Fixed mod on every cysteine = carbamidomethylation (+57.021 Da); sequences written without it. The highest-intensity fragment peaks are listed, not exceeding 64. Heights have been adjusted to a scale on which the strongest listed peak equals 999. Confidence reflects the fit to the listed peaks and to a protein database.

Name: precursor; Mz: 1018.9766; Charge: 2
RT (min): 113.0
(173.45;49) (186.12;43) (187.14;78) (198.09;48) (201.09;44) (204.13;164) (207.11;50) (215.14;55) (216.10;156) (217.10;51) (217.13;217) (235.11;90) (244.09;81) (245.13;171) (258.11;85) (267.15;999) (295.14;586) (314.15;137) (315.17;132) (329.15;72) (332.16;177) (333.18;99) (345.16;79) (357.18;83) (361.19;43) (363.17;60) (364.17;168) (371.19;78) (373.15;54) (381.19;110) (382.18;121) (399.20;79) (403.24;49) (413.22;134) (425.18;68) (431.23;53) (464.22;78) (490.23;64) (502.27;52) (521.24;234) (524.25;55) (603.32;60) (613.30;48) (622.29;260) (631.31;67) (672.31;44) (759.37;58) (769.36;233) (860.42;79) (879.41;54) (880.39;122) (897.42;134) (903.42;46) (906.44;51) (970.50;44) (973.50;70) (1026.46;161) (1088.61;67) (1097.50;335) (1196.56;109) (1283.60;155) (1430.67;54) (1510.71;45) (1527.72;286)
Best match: FFSQPFSVAEQFTGMEGK (near certain, 99%)
Modifications: none | Theoretical neutral mass: 2035.9350 Da | Precursor error: +1.8 ppm | Explained intensity: 78% | Bond coverage: 15 of 17 | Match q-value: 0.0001 | Source protein: ATP synthase subunit beta (atpD, Q8RGE2) | Position in protein: 400-417 | Protein's organism: Fusobacterium nucleatum | Residues whose order the peaks leave open: G17-K18
Labelled peaks:
267.15: a2
295.14: b2
1097.50: y10
1527.72: y14
622.29: y6
521.24: y5
769.36: y7
217.13: int(PF-CO)
332.16: int(PFS)
245.13: int(PF)
364.17: b3-H2O
204.13: y2
1026.46: y9
216.10: int(SQ)
1283.60: y12
314.15: int(PFS-H2O)
897.42: y8
315.17: y3-H2O
880.39: y8-NH3
382.18: b3
1196.56: y11
333.18: y3
235.11: int(FS)
258.11: int(EQ)
345.16: int(FSQ-H2O)
464.22: y4
329.15: int(AEQ)
631.31: int(PFSVAE)
363.17: int(FSQ)
879.41: y8-H2O
1430.67: y13
431.23: int(PFSV)
502.27: int(PFSVA)
217.10: int(FS-H2O)
207.11: int(FS-CO)
198.09: int(SQ-H2O)
201.09: int(AE)
186.12: y2-H2O

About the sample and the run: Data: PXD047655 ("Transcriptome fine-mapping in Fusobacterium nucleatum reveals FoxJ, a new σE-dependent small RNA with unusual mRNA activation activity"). The origin of the sample is Fusobacterium nucleatum subsp. nucleatum ATCC 23726. Proteins were proteolysed with trypsin. Which instrument and fragmentation? Orbitrap Fusion and HCD.